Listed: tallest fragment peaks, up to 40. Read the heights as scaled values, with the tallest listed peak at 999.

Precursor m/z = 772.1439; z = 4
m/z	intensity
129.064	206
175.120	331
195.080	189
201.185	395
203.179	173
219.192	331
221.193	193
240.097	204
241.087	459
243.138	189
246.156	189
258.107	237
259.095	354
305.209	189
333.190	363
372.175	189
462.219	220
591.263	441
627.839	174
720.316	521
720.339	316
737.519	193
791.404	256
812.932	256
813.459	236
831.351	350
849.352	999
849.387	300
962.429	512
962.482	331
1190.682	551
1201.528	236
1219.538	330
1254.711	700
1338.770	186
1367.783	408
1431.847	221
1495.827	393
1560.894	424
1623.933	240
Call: (itraq8)-K(itraq8)M(ox)QQNIQELEEQLEEEESAR [99%]
Modifications: an iTRAQ 8-plex tag on the N-terminus, an iTRAQ 8-plex tag on K1 and oxidation on M2
Bond coverage: 12 of 19
Neutral mass: 3084.546 Da
Stretches of unproven order: M2-N5, E8-E10, E11-Q12
Fragment ions:
- 849.352: y7
- 1254.711: b5
- 720.316: y6
- 962.429: y8
- 591.263: y5
- 1560.894: b8-CH4SO
- 1367.783: b6
- 1495.827: b7
- 333.190: y3
- 831.351: y7-H2O
- 175.120: y1
- 1219.538: y10
- 258.107: QE internal
- 1201.528: y10-H2O
- 1431.847: b7-CH4SO
- 240.097: QE-H2O internal
- 737.519: b1
- 372.175: ELE internal
- 246.156: y2

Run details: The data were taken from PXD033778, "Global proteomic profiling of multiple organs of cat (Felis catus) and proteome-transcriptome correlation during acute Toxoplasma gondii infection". organism=Felis catus. Sample details: time: 7 days post-infection. Peptides were generated by digestion with trypsin. Spectra from TripleTOF 5600.